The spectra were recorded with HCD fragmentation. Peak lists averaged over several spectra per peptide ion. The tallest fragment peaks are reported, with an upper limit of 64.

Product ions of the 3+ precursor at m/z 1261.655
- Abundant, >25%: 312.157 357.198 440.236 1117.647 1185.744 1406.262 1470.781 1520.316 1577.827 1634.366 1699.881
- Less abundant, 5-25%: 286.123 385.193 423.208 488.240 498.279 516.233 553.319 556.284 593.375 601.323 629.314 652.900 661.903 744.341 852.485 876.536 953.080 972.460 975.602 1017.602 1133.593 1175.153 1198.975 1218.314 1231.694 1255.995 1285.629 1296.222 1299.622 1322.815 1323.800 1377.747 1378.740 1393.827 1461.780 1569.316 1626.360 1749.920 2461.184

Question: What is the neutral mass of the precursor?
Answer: 3781.943 Da = 3 × (m/z − 1.00728).

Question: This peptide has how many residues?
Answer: Residues: 34.

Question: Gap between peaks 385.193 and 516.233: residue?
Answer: They sit 131.040 apart, and that matches methionine (M) (residue mass 131.040).

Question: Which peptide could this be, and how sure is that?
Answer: MGPVMLDVEGYELDAEEREILAHPLVGGLILFTR
P(correct): 99%

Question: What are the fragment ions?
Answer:
1185.74 → y(11)
1577.83 → y(28)²⁺
1406.26 → y(25)²⁺
1634.37 → y(29)²⁺
1470.78 → y(26)²⁺
1117.65 → y(20)²⁺
1520.32 → y(27)²⁺
1699.88 → y(30)²⁺
357.20 → a(4)
385.19 → b(4)
286.12 → b(3)
516.23 → b(5)
1299.62 → b(23)²⁺
629.31 → b(6)
876.54 → y(8)
1198.98 → y(32)³⁺
1296.22 → y(23)²⁺
744.34 → b(7)
1231.69 → y(22)²⁺
1322.82 → y(12)
1017.60 → y(18)²⁺
1377.75 → y(24)²⁺
1175.15 → y(21)²⁺
1256.00 → p-NH3³⁺
975.60 → y(9)
972.46 → b(9)
1569.32 → y(28)-NH3²⁺
556.28 → internal-PVMLD
1393.83 → y(13)
2461.18 → b(22)
661.90 → y(12)²⁺
1323.80 → y(12) M+1
488.24 → a(5)
1461.78 → y(26)-H2O²⁺
652.90 → y(12)-H2O²⁺
953.08 → y(17)²⁺
593.38 → y(11)²⁺
601.32 → a(6)